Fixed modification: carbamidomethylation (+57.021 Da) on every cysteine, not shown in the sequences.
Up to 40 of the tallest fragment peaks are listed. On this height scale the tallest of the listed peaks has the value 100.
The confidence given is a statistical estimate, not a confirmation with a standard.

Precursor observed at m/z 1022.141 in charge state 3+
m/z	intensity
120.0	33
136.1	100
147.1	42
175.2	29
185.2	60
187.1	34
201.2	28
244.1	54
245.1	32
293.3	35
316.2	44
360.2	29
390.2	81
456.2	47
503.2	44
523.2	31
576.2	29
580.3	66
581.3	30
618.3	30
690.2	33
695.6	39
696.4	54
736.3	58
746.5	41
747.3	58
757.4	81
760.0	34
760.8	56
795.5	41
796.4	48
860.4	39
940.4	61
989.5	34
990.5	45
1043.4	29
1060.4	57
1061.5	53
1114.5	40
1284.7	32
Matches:
1. VIM[Oxidation]EGHQGDEYDEALSTLAELEDIGWK (highly likely)
Calculated mass: 3063.4019 Da
Labelled peaks:
136.1,Imm-Y
390.2,y3+
185.2,a2+
747.3,y6+
1060.4,y9+
760.8,b13++
503.2,y4+
147.1,y1+
860.4,y7+
989.5,y8+
618.3,y5+
1043.4,y9-NH3+
360.2,b3+

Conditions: The sample is from Salmonella phage SPN3US. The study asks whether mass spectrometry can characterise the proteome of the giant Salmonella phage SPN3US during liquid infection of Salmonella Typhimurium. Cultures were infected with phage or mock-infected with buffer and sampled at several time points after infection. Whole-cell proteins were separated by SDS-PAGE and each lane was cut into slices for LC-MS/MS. Sample details: material: cells; medium: M9CA medium with glucose. The protease used was trypsin. Spectra were acquired on Orbitrap Fusion Lumos. The fragment scans are low resolution (about ±0.5 m/z).